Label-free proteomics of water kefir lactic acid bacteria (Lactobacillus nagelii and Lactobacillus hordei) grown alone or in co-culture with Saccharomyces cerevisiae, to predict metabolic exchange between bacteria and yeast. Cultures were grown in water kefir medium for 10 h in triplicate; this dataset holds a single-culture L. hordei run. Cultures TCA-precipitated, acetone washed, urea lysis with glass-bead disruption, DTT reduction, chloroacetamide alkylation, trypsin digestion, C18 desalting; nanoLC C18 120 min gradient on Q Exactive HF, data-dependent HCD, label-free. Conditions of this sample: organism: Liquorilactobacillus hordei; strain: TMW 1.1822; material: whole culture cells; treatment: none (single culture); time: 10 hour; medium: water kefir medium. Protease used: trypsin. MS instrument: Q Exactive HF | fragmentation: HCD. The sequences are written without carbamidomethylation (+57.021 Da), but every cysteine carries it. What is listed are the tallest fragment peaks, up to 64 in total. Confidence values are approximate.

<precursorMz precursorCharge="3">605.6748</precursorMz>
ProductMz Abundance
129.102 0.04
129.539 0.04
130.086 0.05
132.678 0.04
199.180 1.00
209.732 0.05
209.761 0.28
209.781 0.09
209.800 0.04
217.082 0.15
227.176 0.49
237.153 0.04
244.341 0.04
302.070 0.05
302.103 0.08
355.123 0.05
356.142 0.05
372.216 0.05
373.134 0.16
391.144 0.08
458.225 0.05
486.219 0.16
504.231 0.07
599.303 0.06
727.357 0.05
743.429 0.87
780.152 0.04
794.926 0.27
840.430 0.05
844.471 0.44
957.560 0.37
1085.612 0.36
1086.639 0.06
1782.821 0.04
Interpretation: ILTDSSIQLTPEELKK
Probability: 90%
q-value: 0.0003 | Measured neutral mass: 1814.003 Da
Fragment assignments: 743.429 -> y6, 372.216 -> y6(2+), 844.471 -> y7, 957.560 -> y8, 1085.612 -> y9, 794.926 -> y14(2+), 227.176 -> b2, 129.102 -> y1-H2O, 130.086 -> y1-NH3, 599.303 -> b6-H2O, 199.180 -> a2, 217.082 -> int(TD), 356.142 -> int(PEE), 391.144 -> int(TDSS)